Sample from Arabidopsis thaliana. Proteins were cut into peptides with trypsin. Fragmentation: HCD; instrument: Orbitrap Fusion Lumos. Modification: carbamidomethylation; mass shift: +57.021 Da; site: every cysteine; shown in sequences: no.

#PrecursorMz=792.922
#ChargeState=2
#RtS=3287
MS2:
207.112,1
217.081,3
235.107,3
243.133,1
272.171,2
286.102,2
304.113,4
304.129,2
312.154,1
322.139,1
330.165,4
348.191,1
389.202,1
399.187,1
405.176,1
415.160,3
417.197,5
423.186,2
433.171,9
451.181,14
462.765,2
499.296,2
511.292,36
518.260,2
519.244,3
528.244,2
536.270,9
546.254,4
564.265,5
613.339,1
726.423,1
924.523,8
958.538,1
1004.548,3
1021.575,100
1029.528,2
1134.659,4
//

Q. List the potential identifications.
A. FSSEIPPTLNNLPR (confidence 99%)

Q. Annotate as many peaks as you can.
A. 207.112 = a2 | 217.081 = int(SE) | 235.107 = b2 | 243.133 = int(EI) | 272.171 = y2 | 286.102 = int(SSE-18) | 304.113 = int(SSE) | 304.129 = b3-18 | 312.154 = int(SEI-18) | 322.139 = b3 | 330.165 = int(SEI) | 417.197 = int(SSEI) | 423.186 = a4 | 433.171 = b4-18 | 451.181 = b4 | 462.765 = y8^2+ | 499.296 = y4 | 511.292 = y9^2+ | 536.270 = a5 | 546.254 = b5-18 | 564.265 = b5 | 613.339 = y5 | 726.423 = y6 | 924.523 = y8 | 1004.548 = y9-17 | 1021.575 = y9 | 1134.659 = y10

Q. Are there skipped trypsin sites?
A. The peptide contains none.